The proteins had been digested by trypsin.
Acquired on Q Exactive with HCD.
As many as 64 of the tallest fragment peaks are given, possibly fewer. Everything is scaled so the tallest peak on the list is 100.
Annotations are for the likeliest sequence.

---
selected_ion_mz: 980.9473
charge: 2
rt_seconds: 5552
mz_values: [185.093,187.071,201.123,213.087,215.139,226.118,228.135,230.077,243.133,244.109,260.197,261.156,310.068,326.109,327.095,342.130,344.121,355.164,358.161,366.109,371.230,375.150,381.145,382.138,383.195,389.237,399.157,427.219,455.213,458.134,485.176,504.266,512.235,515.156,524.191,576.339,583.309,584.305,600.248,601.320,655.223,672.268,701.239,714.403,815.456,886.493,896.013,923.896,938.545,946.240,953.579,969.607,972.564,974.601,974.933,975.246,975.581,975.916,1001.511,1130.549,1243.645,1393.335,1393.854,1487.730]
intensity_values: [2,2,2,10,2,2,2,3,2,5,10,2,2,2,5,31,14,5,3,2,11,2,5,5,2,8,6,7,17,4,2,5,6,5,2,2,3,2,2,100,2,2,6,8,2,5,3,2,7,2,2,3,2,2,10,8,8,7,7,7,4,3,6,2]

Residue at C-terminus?
K = lysine.

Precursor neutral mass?
Mass (neutral) 1959.880 Da, computed as (m/z − 1.00728) × 2.

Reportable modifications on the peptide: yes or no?
No.

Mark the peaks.
185.093 [int(PD-CO)] | 187.071 [int(DA)] | 213.087 [int(PD)] | 215.139 [int(TI)] | 230.077 [int(GGD)] | 243.133 [int(LE)] | 244.109 [int(GW)] | 260.197 [y2] | 326.109 [b4-H2O] | 327.095 [b4-NH3] | 342.130 [int(PDE)] | 344.121 [b4] | 358.161 [int(LED)] | 371.230 [y3-H2O] | 375.150 [int(MGW)] | 389.237 [y3] | 427.219 [int(TIPD)] | 455.213 [int(IPDE)] | 458.134 [b5-NH3] | 504.266 [y4] | 515.156 [b6-NH3] | 583.309 [y5-H2O] | 601.320 [y5] | 701.239 [b7-NH3] | 714.403 [y6] | 815.456 [y7] | 886.493 [y8] | 1001.511 [y9] | 1130.549 [y10] | 1243.645 [y11]

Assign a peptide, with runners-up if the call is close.
- NGGDMGWLEDATIPDELK	0.90

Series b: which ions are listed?
b4.

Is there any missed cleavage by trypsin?
Count: 0.

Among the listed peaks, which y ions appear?
y2, y3, y4, y5, y6, y7, y8, y9, y10 and y11.

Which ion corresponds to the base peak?
For m/z 601.320, the assignment is y5: the last 5 residues (PDELK), charge 1+.